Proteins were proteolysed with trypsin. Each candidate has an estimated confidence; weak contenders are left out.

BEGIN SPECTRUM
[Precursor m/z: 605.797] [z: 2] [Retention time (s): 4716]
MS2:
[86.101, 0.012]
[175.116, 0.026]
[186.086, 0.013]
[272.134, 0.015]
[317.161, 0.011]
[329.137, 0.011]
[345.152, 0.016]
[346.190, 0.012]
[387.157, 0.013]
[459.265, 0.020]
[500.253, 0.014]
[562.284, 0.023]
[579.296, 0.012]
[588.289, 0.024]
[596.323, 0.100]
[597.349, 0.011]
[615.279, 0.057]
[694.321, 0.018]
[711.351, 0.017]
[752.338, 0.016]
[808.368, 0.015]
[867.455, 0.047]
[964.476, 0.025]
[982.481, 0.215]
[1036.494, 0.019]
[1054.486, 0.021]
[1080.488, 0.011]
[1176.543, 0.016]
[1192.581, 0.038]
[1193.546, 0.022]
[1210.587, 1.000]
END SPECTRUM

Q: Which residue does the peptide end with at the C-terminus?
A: R, that is, arginine.

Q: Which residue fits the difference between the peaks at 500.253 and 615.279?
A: A residue mass of 115.027, that of aspartate (D), matches the observed gap of 115.026.

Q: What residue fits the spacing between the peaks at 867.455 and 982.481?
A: Between the peaks lies a gap of 115.026, matching aspartate (D), for which the residue mass is 115.027.

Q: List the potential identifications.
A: IDDRDHLGNR (prob. 99%)

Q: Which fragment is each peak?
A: [(175.116, "y1"), (272.134, "y2-17"), (459.265, "y4"), (500.253, "b4"), (579.296, "y5-17"), (596.323, "y5"), (615.279, "b5"), (694.321, "y6-17"), (711.351, "y6"), (752.338, "b6"), (867.455, "y7"), (964.476, "y8-18"), (982.481, "y8"), (1036.494, "b9"), (1080.488, "y9-17"), (1210.587, "precursor")]

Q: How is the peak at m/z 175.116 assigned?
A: m/z 175.116 is y1: the last residue (R), charge 1+.